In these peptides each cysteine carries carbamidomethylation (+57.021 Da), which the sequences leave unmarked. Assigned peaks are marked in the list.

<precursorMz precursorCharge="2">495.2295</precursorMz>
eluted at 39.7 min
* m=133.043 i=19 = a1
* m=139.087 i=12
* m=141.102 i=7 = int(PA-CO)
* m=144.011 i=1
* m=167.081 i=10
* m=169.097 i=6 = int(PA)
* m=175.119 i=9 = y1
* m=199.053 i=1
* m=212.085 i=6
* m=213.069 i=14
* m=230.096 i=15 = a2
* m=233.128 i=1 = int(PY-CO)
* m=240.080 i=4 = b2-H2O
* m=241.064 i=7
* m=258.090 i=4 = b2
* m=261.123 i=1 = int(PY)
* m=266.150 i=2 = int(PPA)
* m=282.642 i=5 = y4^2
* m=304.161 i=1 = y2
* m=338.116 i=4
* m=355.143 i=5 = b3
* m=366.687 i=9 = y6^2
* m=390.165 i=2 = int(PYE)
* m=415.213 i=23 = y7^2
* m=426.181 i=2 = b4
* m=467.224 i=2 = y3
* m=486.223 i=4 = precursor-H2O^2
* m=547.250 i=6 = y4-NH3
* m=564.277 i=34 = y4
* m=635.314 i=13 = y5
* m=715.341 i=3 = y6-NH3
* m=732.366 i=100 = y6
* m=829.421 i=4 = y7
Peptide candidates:
1. CPPAPYER [0.99]
Modified residues: only the fixed ones
Theoretical neutral mass: 988.4437 Da
Error: +0.8 ppm
Neutral mass: 988.444 Da

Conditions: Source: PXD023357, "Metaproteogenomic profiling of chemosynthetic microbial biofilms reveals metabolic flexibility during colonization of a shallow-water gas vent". The sample: organism: microbial mat metagenome (Epsilon- and Gammaproteobacteria); material: filamentous microbial biofilm; setting: shallow-water marine gas vent, about 3 m depth; extract: total protein, Laemmli buffer and urea, in-gel trypsin digest; method: label-free nanoLC-MS/MS, C18, Q Exactive HF, data-dependent acquisition. enzyme=trypsin.